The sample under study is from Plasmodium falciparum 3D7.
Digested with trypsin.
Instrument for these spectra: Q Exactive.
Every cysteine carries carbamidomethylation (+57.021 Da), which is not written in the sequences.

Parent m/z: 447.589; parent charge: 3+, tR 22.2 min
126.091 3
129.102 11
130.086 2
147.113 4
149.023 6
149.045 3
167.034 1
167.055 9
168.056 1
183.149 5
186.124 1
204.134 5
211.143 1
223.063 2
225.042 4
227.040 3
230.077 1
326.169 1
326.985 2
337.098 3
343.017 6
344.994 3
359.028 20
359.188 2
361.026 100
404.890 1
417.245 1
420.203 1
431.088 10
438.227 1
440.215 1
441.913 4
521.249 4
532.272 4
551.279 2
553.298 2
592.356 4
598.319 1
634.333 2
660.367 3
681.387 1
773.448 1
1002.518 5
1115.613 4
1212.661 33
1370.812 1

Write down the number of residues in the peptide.
12 residues.

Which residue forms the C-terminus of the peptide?
It is lysine (K).

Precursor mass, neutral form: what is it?
1339.745 Da, calculated as (m/z − 1.00728) × 3.

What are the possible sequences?
KPLDNIKDNVGK, 99%

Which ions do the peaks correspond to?
129.102,y(1)-18
130.086,y(1)-17
147.113,y(1)
186.124,y(2)-18
204.134,y(2)
326.169,int. PLD
404.890,y(11)^3+
417.245,y(4)
440.215,int. PLDN
441.913,precursor-17^3+
532.272,y(5)
551.279,b(5)-17
553.298,int. PLDNI
598.319,y(11)-17^2+
660.367,y(6)
681.387,b(6)
773.448,y(7)
1002.518,y(9)
1115.613,y(10)
1212.661,y(11)